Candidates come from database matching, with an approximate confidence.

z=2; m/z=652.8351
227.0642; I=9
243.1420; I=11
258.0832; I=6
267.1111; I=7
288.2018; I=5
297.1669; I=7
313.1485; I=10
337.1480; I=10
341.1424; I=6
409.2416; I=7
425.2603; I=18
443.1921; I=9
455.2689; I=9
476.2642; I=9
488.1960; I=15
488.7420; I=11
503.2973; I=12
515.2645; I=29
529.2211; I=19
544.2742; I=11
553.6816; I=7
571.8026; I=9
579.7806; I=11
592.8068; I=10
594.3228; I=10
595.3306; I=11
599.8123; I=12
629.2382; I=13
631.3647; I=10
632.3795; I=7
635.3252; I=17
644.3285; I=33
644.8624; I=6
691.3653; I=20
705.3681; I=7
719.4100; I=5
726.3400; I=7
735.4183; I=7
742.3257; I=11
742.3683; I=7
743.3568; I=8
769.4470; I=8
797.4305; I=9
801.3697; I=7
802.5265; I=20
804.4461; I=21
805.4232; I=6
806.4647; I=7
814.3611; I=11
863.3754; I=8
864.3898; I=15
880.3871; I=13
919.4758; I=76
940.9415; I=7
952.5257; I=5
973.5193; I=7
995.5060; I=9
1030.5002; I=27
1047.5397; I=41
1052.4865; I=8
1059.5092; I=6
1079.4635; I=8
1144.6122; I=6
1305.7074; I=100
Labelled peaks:
| m/z | ion |
|---|---|
| 288.2018 | y2 |
| 425.2603 | y3 |
| 515.2645 | y8-H2O++ |
| 644.3285 | p-NH3++ |
| 691.3653 | y5 |
| 726.3400 | b7-NH3 |
| 743.3568 | b7 |
| 804.4461 | y6 |
| 863.3754 | b8-NH3 |
| 919.4758 | y7 |
| 1030.5002 | y8-NH3 |
| 1047.5397 | y8 |
Proposed peptide: GTVQDLEHHLR
Confidence: 99%
Mods: none
Chemical formula: C55H89N19O18
Share of listed intensity explained: 34%
Backbone bonds with an ion: 7 of 10
Organism: Mus musculus
Order not fixed by the main ion series: G1-V3, L10-R11

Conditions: This sample is of Mus musculus origin. Sample conditions: material: sperm from caudal epididymis; time: 8 weeks old; multiplexed genotypes: Tmem232 knockout and wild type. The protein sample was treated with trypsin for digestion. Instrument = timsTOF Pro. Where isotope peaks gave a fragment's charge, it was converted to its singly charged m/z.